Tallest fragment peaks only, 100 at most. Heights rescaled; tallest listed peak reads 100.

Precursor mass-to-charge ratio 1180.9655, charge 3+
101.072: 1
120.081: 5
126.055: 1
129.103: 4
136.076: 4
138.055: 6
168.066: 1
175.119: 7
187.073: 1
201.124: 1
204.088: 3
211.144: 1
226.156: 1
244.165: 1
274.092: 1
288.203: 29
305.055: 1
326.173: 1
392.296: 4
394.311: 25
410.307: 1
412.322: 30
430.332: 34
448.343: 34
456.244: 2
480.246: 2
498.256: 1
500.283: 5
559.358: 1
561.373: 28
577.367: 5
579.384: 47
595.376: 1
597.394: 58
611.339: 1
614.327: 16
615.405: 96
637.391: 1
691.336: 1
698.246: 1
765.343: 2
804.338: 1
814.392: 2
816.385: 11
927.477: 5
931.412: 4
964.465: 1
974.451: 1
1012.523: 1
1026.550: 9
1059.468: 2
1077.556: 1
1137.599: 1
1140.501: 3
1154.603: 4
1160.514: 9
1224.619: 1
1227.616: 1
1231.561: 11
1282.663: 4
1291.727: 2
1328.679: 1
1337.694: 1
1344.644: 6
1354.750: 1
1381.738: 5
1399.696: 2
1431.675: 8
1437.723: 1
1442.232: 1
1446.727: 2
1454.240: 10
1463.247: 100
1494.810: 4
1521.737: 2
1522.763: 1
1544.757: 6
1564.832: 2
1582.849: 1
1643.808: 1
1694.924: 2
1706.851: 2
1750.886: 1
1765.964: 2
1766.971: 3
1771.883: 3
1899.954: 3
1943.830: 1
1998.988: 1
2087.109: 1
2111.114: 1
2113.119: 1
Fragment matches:
m/z 288.203: y2
m/z 614.327: y5
m/z 816.385: y7
m/z 1231.561: y11
m/z 1160.514: y10
m/z 1431.675: y13
m/z 175.119: y1
m/z 1544.757: y14
m/z 1344.644: y12
m/z 500.283: y4
m/z 120.081: immonium F
m/z 931.412: y8
m/z 1899.954: y17
m/z 1771.883: y16
m/z 1059.468: y9
m/z 101.072: immonium Q
m/z 1354.750: b24-NH3^2+
Potential peptides:
#1 KLFLKKPSETQELVQQVLSLATQDSDNPDLR | 0.99
Modifications: none
Chemical formula: C155H258N42O52
Theoretical neutral mass: 3539.8835 Da
Precursor error: -2.5 ppm
Organism: Homo sapiens
Observed mass: 3539.875 Da

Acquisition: Organism of origin: Homo sapiens. Recorded for this sample: material: bladder tissue; method: LC-MS/MS, Q Exactive HF. Method used for fragmentation: HCD.